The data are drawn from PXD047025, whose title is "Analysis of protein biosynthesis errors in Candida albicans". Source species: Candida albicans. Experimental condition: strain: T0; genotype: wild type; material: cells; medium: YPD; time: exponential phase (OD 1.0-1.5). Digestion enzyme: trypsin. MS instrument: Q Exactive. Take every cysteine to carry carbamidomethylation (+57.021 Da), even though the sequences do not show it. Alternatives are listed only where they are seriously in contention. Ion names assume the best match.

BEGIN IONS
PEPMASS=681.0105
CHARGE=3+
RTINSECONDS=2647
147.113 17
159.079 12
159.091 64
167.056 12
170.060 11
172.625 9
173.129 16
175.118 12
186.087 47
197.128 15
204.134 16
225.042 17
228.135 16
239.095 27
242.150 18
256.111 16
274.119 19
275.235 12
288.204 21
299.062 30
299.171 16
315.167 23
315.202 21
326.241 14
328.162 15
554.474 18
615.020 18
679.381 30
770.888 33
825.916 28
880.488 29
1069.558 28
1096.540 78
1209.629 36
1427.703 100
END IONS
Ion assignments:
y1+	147.113
imm. W	159.091
int. QG	186.087
int. VQ	228.135
int. QI	242.150
b2-H2O+	256.111
b2+	274.119
int. SVQ	315.167
y3+	315.202
y14++	770.888
y15-H2O++	825.916
y10+	1096.540
y11+	1209.629
y13+	1427.703
Shortlist: {"WSVQISMLDSQGKEHPAK": "probable, 90%"}
Modifications: none
Chemical formula: C89H141N25O28S
Error: -0.1 ppm
Intensity explained: 58%
Backbone bonds with an ion: 7 of 17
Organism: Candida albicans
Observed mass: 2040.010 Da